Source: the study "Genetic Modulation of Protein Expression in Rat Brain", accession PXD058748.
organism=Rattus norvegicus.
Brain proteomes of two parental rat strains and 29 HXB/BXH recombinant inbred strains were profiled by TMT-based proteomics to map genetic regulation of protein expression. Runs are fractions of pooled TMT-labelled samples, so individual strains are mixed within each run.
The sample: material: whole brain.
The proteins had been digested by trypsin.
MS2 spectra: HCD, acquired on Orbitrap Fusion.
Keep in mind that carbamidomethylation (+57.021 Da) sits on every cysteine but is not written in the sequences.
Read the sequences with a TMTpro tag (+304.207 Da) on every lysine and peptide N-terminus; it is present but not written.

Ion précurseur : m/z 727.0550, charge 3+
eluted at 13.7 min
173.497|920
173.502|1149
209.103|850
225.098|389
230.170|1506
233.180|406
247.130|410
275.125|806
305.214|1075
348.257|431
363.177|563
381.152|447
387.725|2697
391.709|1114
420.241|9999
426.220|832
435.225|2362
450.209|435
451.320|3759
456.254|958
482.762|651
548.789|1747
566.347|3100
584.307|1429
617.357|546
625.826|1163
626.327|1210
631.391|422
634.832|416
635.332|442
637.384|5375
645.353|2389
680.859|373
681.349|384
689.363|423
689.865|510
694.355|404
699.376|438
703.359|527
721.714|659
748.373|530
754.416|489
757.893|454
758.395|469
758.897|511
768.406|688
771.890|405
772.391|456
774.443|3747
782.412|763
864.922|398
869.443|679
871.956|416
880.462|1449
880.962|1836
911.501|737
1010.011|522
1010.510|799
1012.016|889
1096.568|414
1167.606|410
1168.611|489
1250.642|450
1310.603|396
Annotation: b1 = 420.241, y3 = 637.384, y1 = 451.320, y4 = 774.443, y2 = 566.347, y4 2+ = 387.725, b3 = 645.353, b5 2+ = 435.225, y13 2+ isotope = 880.962, b7 2+ = 548.789, y13 2+ = 880.462, b8 2+ = 584.307, b9-H2O 2+ isotope = 626.327, b9-H2O 2+ = 625.826, b4 2+ = 391.709, cleaved tag = 305.214, y5 2+ = 456.254, int HA = 209.103, b5-H2O 2+ = 426.220, int HH = 275.125, b4 = 782.412, y5 = 911.501, b5 = 869.443, b6-H2O 2+ = 482.762, int PQH = 363.177, a3 = 617.357, b10 2+ = 703.359, y11-H2O 2+ = 758.897, b8 isotope = 1168.611, a4 = 754.416, b11 2+ isotope = 772.391, b9-H2O = 1250.642, b9 2+ isotope = 635.332, y10 2+ = 699.376, int PQHS = 450.209, y13-NH3 2+ = 871.956, b9 2+ = 634.832, b7 = 1096.568, int HH-CO = 247.130, b8 = 1167.606, b11 2+ = 771.890, b10-H2O 2+ = 694.355, b13 2+ = 864.922, int HS = 225.098
Top hit: DPQHSLNATHHADK (prob. 0.99)
Neutral mass: 2178.143 Da
Residues whose order the peaks leave open: P2-Q3, L6-N7